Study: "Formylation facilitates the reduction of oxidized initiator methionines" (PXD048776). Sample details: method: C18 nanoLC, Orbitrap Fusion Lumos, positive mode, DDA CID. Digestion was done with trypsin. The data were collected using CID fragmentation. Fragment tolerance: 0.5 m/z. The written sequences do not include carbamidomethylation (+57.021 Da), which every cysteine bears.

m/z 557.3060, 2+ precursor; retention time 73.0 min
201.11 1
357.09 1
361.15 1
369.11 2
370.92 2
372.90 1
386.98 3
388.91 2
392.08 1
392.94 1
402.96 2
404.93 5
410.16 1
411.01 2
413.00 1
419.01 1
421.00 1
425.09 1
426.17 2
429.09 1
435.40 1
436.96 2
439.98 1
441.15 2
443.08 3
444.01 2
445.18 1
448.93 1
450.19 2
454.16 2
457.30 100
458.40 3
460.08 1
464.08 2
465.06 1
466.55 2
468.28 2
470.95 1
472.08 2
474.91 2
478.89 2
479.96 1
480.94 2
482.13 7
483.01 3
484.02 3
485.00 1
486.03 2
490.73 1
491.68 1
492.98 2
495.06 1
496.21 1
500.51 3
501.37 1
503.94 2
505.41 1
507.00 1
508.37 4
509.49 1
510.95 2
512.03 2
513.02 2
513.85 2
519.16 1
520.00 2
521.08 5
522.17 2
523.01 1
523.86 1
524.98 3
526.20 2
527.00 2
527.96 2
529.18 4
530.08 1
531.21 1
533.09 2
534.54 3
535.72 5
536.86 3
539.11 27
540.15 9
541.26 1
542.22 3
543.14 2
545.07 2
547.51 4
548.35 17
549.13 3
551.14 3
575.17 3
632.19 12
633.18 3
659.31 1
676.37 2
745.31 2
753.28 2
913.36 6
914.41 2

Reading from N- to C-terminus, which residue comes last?
R, that is, arginine.

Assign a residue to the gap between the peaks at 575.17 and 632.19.
For a gap of 57.02, the match is glycine (G), with residue mass 57.02.

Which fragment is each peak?
575.17 → y4
632.19 → y5 +G
745.31 → y6 +L
913.36 → y8 +PA
457.30 → y8++
482.13 → b5
539.11 → b6 +G
753.28 → b8 +DV
443.08 → y3-NH3
464.08 → b5-H2O
521.08 → b6-H2O
454.16 → a5
548.35 → parent-H2O++
483.01 → b5 M+1
522.17 → b6-H2O M+1
540.15 → b6 M+1
633.18 → y5 M+1
914.41 → y8 M+1

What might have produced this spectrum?
1) LSPALGDVWR, 99%

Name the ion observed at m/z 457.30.
Assignment for m/z 457.30: y8++, i.e. the last 8 residues (PALGDVWR), charge 2+.

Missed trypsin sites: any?
No missed sites.

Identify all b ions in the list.
b5, b6 and b8.

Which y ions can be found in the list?
y4, y5, y6 and y8.